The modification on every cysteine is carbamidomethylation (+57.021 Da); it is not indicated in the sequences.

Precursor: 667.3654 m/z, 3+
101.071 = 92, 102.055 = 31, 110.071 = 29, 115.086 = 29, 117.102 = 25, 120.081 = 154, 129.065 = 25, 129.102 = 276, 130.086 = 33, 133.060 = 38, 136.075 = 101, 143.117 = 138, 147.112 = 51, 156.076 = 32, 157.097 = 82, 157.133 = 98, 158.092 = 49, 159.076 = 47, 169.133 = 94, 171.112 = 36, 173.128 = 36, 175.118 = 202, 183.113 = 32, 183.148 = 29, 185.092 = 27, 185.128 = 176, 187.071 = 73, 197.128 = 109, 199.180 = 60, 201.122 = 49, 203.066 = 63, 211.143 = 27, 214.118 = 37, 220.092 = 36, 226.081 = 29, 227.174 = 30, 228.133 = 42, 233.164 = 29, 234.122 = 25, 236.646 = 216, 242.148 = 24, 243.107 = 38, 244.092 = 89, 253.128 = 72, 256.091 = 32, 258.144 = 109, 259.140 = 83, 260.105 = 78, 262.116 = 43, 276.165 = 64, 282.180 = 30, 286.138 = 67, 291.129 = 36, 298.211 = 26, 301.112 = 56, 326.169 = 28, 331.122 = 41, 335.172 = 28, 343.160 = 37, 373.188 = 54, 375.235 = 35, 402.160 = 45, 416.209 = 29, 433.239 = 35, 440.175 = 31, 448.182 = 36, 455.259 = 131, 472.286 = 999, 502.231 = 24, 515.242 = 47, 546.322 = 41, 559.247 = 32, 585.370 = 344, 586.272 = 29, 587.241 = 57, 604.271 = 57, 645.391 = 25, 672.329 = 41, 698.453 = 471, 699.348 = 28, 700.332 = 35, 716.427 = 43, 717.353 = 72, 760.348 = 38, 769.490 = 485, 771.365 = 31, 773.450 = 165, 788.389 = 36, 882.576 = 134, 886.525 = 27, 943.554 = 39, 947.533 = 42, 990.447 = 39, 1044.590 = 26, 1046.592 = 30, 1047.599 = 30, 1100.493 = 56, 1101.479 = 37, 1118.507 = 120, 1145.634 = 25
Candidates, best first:
- GVGENFLASDQLALLPVTR (prob. 50%)
- GVGENFIASDQLALLPVTR (prob. 50%)
Ion assignments, assuming the first:
472.286: y4
769.490: y7
698.453: y6
585.370: y5
129.102: a2
236.646: y4(2+)
175.118: y1
185.128: internal LA
120.081: imm. F
882.576: y8
455.259: y4-NH3
1118.507: b11
197.128: internal PV
157.133: internal LA-CO
169.133: internal PV-CO
101.071: imm. Q
244.092: internal EN
259.140: y2-NH3
157.097: b2
187.071: internal GE
717.353: b7
286.138: internal VGE
276.165: y2
203.066: internal SD
199.180: internal LL-CO
587.241: b6-NH3
604.271: b6
301.112: internal GEN
1100.493: b11-H2O
158.092: y1-NH3
201.122: internal VT
159.076: internal AS
402.160: internal ASDQ
262.116: internal NF
228.133: y4-NH3(2+)
331.122: internal SDQ
990.447: b10
343.160: b4
214.118: b3
1101.479: b11-NH3
448.182: internal GENF
173.128: internal VT-CO
788.389: b8
700.332: b7-NH3
375.235: y3
183.113: internal VT-H2O
440.175: b5-NH3
102.055: imm. E
771.365: b8-NH3
227.174: internal LL
183.148: internal LP-CO
226.081: internal EN-H2O
699.348: b7-H2O
211.143: internal LP
298.211: internal LAL
234.122: internal NF-CO
242.148: internal QL

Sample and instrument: The protease used was trypsin. Measured on Q Exactive HF (HCD).